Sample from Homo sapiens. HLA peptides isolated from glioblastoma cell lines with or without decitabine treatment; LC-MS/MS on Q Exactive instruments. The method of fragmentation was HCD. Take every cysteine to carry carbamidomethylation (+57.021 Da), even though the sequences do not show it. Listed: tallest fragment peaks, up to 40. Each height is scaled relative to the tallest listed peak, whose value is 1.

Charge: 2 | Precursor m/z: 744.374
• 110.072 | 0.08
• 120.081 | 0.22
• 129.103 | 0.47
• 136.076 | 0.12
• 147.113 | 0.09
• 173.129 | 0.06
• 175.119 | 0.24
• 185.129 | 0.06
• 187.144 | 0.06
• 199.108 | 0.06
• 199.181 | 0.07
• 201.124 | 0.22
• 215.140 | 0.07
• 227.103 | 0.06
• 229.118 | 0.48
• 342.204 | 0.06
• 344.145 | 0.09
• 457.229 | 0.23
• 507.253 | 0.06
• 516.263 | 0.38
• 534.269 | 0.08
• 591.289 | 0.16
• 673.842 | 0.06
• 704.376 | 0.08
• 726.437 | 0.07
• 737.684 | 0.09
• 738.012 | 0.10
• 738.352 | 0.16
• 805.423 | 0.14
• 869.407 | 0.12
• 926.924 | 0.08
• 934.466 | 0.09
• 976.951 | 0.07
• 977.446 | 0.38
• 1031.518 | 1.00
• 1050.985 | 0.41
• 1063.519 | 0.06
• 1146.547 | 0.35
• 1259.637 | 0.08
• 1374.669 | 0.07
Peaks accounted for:
y1	175.12
y4	591.29
y5	704.38
y6	805.42
y7	934.47
y8	1031.52
y8²⁺	516.26
y9	1146.55
y10	1259.64
y11	1374.67
b2	229.12
b3	342.20
b4	457.23
y8-H2O²⁺	507.25
a2	201.12
int. TI-CO	187.14
int. PE-CO	199.11
int. TI	215.14
int. PE	227.10
int. DID	344.15
Ranking: {"LDIDPETITWQ(+0.98)R": 0.99}
Modifications: deamidation on Q11 | Formula: C66H102N16O23 | Calculated monoisotopic mass: 1486.7304 Da | Share of listed intensity explained: 58% | Backbone bonds with an ion: 9 of 11 | Species: Homo sapiens | Order not fixed by the main ion series: T9-Q11